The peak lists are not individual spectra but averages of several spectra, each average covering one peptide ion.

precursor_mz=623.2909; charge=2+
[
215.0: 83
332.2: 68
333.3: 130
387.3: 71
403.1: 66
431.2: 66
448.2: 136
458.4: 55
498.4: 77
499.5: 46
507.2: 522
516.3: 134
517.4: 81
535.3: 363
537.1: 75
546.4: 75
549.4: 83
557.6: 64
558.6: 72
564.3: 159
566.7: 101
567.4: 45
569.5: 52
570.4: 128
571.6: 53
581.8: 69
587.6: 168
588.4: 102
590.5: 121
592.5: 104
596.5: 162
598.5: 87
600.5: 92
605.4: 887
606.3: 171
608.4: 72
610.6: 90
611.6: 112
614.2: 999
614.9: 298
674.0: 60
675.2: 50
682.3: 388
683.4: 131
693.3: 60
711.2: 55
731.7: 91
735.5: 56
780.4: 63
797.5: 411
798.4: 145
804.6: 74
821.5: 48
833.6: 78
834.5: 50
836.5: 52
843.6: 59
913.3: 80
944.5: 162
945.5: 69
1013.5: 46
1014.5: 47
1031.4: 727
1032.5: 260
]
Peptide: LTSFDFSDTGR
P(correct): 99%
Modifications: none
Chemical formula: C54H80N14O20
Backbone bonds with an ion: 9 of 10
From protein: U3 small nucleolar RNA-associated protein 21 homolog (SPCC1672.07, O14053)
Fragment assignments:
  333.3 y3 +TGR
  448.2 y4 +D
  535.3 y5 +S
  682.3 y6 +F
  797.5 y7 +D
  944.5 y8 +F
  1031.4 y9 +S
  516.3 y9++
  566.7 y10++ +T
  564.3 b5
  798.4 b7 +FS
  913.3 b8 +D
  1014.5 b9 +T
  1013.5 y9-H2O
  546.4 b5-H2O
  693.3 b6-H2O
  614.2 precursor-H2O++
  683.4 y6 13C
  945.5 y8 13C
  1032.5 y9 13C

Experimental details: The sample was sourced from Schizosaccharomyces pombe. Fragmentation was done with CID. Fragment m/z values are accurate only to about 0.5.